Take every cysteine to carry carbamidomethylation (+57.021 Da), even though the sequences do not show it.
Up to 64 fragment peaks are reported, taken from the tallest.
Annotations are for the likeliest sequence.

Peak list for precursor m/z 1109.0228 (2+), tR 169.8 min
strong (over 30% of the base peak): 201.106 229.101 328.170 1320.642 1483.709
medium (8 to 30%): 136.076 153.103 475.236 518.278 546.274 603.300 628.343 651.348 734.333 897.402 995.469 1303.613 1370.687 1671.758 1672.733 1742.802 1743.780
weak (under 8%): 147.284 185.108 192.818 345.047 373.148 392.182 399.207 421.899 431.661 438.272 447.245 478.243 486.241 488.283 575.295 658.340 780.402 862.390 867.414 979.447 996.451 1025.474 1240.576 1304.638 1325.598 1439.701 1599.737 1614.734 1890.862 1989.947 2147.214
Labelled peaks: 1320.642 y11+, 229.101 b2+, 328.170 b3+, 201.106 a2+, 1483.709 y12+, 1671.758 y14+, 734.333 b7+, 897.402 b8+, 603.300 b6+, 475.236 b4+, 1303.613 y11-NH3+, 546.274 b5+, 995.469 y8+, 1742.802 y15+, 651.348 y5+, 136.076 imm(Y), 518.278 a5+, 1614.734 y13+, 867.414 y7+, 447.245 a4+, 488.283 y4+, 780.402 y6+
Best match: PMVFAGMYPLDQSEYNNLK - 99%
Formula: C100H149N23O30S2
Monoisotopic mass: 2216.0282 Da
Error: +1.3 ppm
Intensity explained: 70%
Backbone bonds with an ion: 12 of 18
Protein: Translation factor GUF1, mitochondrial (GUF1, Q8N442)
Residues: 355-373
Taxon: Homo sapiens
Observed mass: 2216.031 Da

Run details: Origin (species): Homo sapiens. Sample details: material: cell line. The proteins underwent trypsin digestion. Precursors were fragmented using HCD.